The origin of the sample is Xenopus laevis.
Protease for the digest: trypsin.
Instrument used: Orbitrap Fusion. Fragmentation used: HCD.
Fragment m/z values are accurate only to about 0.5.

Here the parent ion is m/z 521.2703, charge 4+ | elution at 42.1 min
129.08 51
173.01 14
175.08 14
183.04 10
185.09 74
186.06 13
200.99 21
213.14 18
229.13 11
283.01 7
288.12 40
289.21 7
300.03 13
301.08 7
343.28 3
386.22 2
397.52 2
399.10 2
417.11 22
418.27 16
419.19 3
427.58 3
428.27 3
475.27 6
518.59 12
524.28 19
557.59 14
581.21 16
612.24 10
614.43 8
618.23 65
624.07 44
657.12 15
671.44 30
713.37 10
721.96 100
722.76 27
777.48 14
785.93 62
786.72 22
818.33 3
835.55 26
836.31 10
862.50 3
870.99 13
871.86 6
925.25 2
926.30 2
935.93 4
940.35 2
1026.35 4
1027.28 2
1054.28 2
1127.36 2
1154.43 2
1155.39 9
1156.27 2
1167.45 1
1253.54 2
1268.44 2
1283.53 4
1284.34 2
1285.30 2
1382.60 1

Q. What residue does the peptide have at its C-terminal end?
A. The residue is arginine (R).

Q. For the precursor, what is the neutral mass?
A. From (m/z − 1.00728) × 4 we get 2081.052 Da.

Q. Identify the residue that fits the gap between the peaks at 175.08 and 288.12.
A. Gap: 113.04 | Match: leucine or isoleucine (L/I) | Residue mass: 113.08

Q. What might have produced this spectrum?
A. LVEAVKTNYNDRFDEIR 99%

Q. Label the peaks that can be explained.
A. y(1)+ = 175.08; y(2)+ = 288.12; y(3)+ = 417.11; y(9)++ = 614.43; y(10)++ = 671.44; y(11)++ = 721.96; y(12)++ = 785.93; y(14)++ = 870.99; y(14)+++ = 581.21; y(15)++ = 935.93; y(16)+++ = 657.12; b(2)+ = 213.14; b(8)++ = 428.27; y(3)-H2O+ = 399.10; y(6)-NH3+ = 818.33; a(2)+ = 185.09; y(13)+++ or b(10)-H2O++ = 557.59; y(15)+++ or b(11)++ = 624.07; y(6)+ or y(13)++ = 835.55

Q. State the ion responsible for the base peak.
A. The ion at m/z 721.96 is y(11)++, corresponding to the last 11 residues (TNYNDRFDEIR), charge 2+.

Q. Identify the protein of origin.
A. 60S ribosomal protein L7a (XELAEV_18041589mg, A0A974C2F2), residues 245 to 261; the same sequence is also encoded elsewhere (other genes: 3).

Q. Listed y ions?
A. y1, y2, y3, y9, y10, y11, y12, y14, y15 and y16.